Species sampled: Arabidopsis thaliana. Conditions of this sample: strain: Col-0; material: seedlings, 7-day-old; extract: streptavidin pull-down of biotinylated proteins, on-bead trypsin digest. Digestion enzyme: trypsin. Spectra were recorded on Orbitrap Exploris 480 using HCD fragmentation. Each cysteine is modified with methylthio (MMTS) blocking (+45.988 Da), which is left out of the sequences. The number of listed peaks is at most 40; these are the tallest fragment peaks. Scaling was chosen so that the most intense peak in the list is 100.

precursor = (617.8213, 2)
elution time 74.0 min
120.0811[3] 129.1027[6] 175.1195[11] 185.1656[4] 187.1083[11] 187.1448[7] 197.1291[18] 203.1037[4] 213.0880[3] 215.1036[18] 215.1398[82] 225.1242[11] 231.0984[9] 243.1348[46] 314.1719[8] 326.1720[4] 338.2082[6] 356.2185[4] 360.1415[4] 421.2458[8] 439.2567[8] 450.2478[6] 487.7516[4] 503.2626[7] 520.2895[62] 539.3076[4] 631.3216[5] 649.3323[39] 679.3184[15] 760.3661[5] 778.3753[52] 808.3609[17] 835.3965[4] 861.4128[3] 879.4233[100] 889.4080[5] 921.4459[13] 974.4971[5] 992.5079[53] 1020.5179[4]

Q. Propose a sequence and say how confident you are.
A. ELLTEEPFTR [very strong, 99%]

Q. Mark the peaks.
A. [(175.12, "y1"), (520.29, "y4"), (649.33, "y5"), (778.38, "y6"), (879.42, "y7"), (992.51, "y8"), (243.13, "b2"), (356.22, "b3"), (503.26, "y4-NH3"), (631.32, "y5-H2O"), (760.37, "y6-H2O"), (861.41, "y7-H2O"), (974.50, "y8-H2O"), (487.75, "y8-H2O^2+"), (225.12, "b2-H2O"), (338.21, "b3-H2O"), (439.26, "b4-H2O"), (215.14, "a2"), (203.10, "int. TE-CO"), (213.09, "int. TE-H2O"), (231.10, "int. TE"), (360.14, "int. TEE"), (120.08, "immonium F")]

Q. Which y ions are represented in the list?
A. y1, y4, y5, y6, y7 and y8.

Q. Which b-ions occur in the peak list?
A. b2 and b3.